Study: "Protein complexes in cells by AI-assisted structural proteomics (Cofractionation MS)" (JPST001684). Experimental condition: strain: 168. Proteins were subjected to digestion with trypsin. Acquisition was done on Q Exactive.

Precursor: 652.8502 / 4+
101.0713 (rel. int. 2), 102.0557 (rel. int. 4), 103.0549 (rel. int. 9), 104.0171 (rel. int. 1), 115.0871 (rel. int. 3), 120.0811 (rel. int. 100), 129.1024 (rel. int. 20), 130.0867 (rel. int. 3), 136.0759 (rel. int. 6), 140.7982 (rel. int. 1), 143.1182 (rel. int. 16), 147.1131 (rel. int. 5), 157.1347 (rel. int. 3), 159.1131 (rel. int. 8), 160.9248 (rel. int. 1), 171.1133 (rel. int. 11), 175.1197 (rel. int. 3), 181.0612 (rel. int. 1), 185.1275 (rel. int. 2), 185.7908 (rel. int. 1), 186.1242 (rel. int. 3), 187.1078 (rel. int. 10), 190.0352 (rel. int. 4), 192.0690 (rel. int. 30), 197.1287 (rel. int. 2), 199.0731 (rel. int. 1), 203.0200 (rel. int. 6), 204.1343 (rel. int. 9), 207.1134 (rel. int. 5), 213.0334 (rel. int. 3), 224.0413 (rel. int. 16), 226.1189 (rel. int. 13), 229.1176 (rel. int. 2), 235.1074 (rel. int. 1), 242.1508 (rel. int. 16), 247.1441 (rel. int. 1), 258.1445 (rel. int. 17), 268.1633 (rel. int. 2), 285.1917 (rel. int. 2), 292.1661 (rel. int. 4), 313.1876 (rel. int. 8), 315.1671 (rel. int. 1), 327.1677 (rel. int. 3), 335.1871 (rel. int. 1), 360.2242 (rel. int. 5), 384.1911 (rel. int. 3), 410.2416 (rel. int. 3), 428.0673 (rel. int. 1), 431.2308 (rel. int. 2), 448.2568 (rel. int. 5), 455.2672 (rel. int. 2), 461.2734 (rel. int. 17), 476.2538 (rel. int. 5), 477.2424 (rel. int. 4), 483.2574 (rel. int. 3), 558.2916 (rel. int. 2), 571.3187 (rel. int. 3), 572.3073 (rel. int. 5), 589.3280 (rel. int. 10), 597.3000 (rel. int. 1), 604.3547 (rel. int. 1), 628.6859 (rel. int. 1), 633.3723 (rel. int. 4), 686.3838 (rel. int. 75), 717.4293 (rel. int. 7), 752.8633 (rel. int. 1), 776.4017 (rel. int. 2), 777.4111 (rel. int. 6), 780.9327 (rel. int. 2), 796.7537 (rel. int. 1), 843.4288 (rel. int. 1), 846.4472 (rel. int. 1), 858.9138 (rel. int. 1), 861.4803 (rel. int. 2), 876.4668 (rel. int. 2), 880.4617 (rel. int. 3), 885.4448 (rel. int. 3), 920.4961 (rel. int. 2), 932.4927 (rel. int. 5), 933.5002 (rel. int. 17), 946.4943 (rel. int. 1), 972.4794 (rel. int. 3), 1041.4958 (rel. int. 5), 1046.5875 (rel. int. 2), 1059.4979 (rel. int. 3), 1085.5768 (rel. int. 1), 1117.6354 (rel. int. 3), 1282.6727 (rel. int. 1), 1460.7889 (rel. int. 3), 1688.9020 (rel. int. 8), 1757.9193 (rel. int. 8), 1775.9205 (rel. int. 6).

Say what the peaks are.
101.07 Imm-Q | 102.06 Imm-E | 120.08 Imm-F | 129.10 y_1-H2O | 130.09 y_1-NH3 | 136.08 Imm-Y | 143.12 a_2 | 147.11 y_1 | 157.13 internal LA-CO | 171.11 b_2 | 185.13 internal LA | 186.12 y_2-H2O | 187.11 y_2-NH3 | 204.13 y_2 | 207.11 internal AY-CO | 226.12 internal PQ | 229.12 internal VE | 235.11 internal AY | 242.15 b_3 | 247.14 internal FV | 258.14 internal TGV | 285.19 y_3-H2O | 292.17 internal YK | 313.19 b_4 | 315.17 internal TGVG | 327.17 internal PQT | 335.19 y_7-NH3++ | 360.22 y_4 | 384.19 internal PQTG | 448.26 a_5 | 461.27 y_5 | 476.25 b_5 | 483.26 internal PQTGV | 571.32 y_6-H2O | 572.31 y_6-NH3 | 589.33 y_6 | 597.30 internal PDRVE | 686.38 y_7 | 717.43 b_7 | 920.50 y_9 | 946.49 y_17++ | 1460.79 b_13 | 1688.90 b_15 | 1757.92 b_16-H2O | 1775.92 b_16

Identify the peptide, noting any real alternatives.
{"GLAAYKIPDRVEFVESFPQTGVGK": "very high"}

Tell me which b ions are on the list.
b2, b3, b4, b5, b7, b13, b15 and b16.

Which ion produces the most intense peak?
The peak at m/z 120.0811 is Imm-F: the immonium ion of phenylalanine.

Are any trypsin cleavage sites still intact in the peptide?
Missed cleavage count: 2; located after K6 and R10.